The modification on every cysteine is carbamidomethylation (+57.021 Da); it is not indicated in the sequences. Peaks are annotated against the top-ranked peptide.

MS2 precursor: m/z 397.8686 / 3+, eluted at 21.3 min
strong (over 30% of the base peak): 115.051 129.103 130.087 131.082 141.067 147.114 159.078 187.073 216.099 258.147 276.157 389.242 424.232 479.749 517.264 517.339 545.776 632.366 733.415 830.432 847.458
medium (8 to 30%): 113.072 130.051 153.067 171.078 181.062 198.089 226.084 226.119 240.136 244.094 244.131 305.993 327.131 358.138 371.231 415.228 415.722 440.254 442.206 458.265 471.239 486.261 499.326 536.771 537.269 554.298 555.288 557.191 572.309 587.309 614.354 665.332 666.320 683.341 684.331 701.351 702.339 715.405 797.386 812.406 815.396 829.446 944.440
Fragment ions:
147.114: y1 +K
276.157: y2 +E
389.242: y3 +L
517.339: y4 +K
632.366: y5 +D
733.415: y6 +T
847.458: y7 +N
424.232: y7^2+
517.264: y9^2+ +GE
545.776: y10^2+ +G
159.078: b2 +TG
216.099: b3 +G
129.103: y1-H2O
130.087: y1-NH3
258.147: y2-H2O
371.231: y3-H2O
499.326: y4-H2O
614.354: y5-H2O
715.405: y6-H2O
829.446: y7-H2O
830.432: y7-NH3
415.228: y7-H2O^2+
415.722: y7-NH3^2+
479.749: y8-H2O^2+
536.771: y10-H2O^2+
141.067: b2-H2O
198.089: b3-H2O
327.131: b4-H2O
131.082: a2
115.051: GG internal
187.073: GE internal
226.084: EN-H2O internal
244.094: EN internal
244.131: DK internal
358.138: GGEN internal
458.265: TDKL internal
486.261: DKLE internal
Proposed peptide: TGGENTDKLEK
How sure: high, 99%
PTMs: none
Mass error: +5.1 ppm
Protein match: Frizzled-10 (FZD10, Q9ULW2)
Species: Homo sapiens
Stretches of unproven order: none

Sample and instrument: Organism: Homo sapiens. Proteins were proteolysed with trypsin. Precursor fragmentation: HCD.